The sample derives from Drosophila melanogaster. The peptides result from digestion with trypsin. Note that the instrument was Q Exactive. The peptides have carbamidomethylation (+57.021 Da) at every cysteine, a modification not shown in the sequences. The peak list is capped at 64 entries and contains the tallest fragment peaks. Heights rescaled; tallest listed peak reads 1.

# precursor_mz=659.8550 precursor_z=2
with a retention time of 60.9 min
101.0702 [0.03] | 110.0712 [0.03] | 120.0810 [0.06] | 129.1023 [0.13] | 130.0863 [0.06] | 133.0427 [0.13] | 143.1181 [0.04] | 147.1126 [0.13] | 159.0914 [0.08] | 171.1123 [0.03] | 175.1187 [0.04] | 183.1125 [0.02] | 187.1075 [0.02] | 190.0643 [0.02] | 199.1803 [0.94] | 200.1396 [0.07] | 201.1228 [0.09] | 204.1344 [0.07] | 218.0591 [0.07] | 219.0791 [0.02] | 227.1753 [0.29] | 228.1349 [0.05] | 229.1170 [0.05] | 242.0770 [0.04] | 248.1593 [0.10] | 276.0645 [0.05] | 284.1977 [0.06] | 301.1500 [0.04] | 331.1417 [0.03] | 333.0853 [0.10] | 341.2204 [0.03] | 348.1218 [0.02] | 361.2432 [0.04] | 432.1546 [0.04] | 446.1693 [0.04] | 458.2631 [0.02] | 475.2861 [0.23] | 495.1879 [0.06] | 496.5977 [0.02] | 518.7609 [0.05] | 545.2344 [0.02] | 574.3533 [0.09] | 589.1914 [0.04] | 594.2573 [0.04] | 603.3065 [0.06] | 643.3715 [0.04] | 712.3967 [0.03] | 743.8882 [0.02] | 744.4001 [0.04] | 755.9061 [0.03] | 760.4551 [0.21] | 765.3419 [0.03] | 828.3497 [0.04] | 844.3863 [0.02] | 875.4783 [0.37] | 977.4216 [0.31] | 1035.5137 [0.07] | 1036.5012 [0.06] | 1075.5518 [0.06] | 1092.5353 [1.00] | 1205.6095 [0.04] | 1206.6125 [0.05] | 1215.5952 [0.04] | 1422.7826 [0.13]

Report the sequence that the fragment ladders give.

The uncharged mass of the precursor at m/z 659.8550 (2+) is 1317.695 Da.

The y-ion series, read from the C-terminus, with a start of 19.018 (water plus a proton):
y1 147.1126: +128.0948 = K
y2 248.1593: +101.0467 = T
y3 361.2432: +113.0839 = L/I
y4 475.2861: +114.0429 = N
y5 574.3533: +99.0672 = V
y7 760.4551: +186.1018 = tentatively S + V, order unknown
y8 875.4783: +115.0232 = D
y9 1035.5137: +160.0354 = C(+57.02)
y10 1092.5353: +57.0216 = G
y11 1205.6095: +113.0742 = L/I
Going from the last y ion to the whole peptide (MH+): 113.09 = L/I

b ions read from the N-terminal end; the starting point is a proton (1.007):
b2 227.1753: +226.1680 = a gap consistent with L/I + L/I
b3 284.1977: +57.0224 = G

Together the steps give LLGCD(186.1018 Da)VNLTK, with each open stretch written as its mass. I and L are not distinguished.

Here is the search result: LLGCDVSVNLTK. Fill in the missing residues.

VS weighs 186.100, for the gap of 186.1018.
Peptide mass: 1317.696 Da (calculated).

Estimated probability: 0.99
Interpreted peaks:
y1-H2O 129.1023
y1-NH3 130.0863
Imm-C(cam) 133.0427
int LG-CO 143.1181
y1 147.1126
int LG 171.1123
int VS 187.1075
int GC-CO 190.0643
a2 199.1803
int NL-CO 200.1396
int GC 218.0591
b2 227.1753
int NL 228.1349
y2 248.1593
int CD 276.0645
b3 284.1977
int SVN 301.1500
int LGC 331.1417
int GCD 333.0853
y3 361.2432
int GCDV 432.1546
int LGCD 446.1693
y4-NH3 458.2631
y4 475.2861
y5 574.3533
y11++ 603.3065
y6-H2O 643.3715
y7 760.4551
y8 875.4783
y9 1035.5137
y10 1092.5353
y11 1205.6095
y11 isotope 1206.6125
Probable co-eluting peptide: M(ox)AEFVGSCVPDCTDLEK/3 at m/z 658.62, with b2 219.0791, b3 348.1218, b4 495.1879, b5 594.2573, y6 765.3419, y8 977.4216